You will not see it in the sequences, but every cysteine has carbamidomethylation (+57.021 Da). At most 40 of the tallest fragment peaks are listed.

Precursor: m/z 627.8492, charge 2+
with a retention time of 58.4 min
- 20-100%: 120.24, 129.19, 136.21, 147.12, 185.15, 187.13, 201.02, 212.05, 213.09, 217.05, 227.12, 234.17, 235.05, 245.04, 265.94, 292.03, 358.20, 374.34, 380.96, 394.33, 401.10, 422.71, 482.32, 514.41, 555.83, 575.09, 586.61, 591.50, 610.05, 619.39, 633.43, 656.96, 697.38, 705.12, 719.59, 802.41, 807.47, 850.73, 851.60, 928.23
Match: SGFIMKPLFSK, 99%
Theoretical neutral mass: 1253.6842 Da; Precursor error: -0.3 ppm; Cleavages seen: 7 of 10; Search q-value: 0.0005; Precursor neutral mass: 1253.684 Da; Residues whose order the peaks leave open: S1-G2, P7-F9
Ions assigned: b3 at 292.03, y7 at 850.73, Imm-F at 120.24, y5 at 591.50, y2 at 234.17, y8^2+ at 482.32, y7 M+1 at 851.60, y6 at 719.59, y1 at 147.12, y9^2+ at 555.83, y1-H2O at 129.19

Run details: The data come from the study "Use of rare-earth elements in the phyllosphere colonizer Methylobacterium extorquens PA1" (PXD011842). Species of origin: Methylorubrum extorquens PA1. The sample: strain: PA1; material: bacterial cells. Proteins were subjected to digestion with trypsin. Spectra were acquired by HCD fragmentation; the instrument was Orbitrap Fusion. The fragment scans are low resolution (about ±0.5 m/z).